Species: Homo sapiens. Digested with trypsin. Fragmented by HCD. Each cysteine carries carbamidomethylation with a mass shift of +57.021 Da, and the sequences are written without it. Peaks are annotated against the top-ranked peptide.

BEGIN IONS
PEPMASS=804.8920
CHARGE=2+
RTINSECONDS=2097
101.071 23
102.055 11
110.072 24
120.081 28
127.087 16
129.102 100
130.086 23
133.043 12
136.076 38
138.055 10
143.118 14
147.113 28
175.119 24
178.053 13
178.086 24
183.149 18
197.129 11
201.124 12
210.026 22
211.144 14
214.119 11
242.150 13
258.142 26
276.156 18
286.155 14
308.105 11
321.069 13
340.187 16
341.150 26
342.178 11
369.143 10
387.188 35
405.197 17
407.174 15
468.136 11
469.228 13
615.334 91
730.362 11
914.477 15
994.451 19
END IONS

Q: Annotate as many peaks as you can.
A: 147.113: y(1); 276.156: y(2); 405.197: y(3); 615.334: y(5); 730.362: y(6); 914.477: y(8); 994.451: b(8); 129.102: y(1)-H2O; 130.086: y(1)-NH3; 258.142: y(2)-H2O; 387.188: y(3)-H2O; 340.187: internal PIE; 407.174: internal CFV; 468.136: internal CCF; 469.228: internal PIEE; 102.055: imm. E; 120.081: imm. F; 133.043: imm. C(cam)

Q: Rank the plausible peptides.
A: KCCFVALDPIEEK
Estimated confidence: very strong

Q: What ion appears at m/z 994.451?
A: That peak, m/z 994.451, is b(8): the first 8 residues (KCCFVALD), charge 1+.

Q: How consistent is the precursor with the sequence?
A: Expected m/z 804.8917; deviation +0.4 ppm.

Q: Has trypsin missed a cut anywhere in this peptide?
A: 1 altogether: after K1.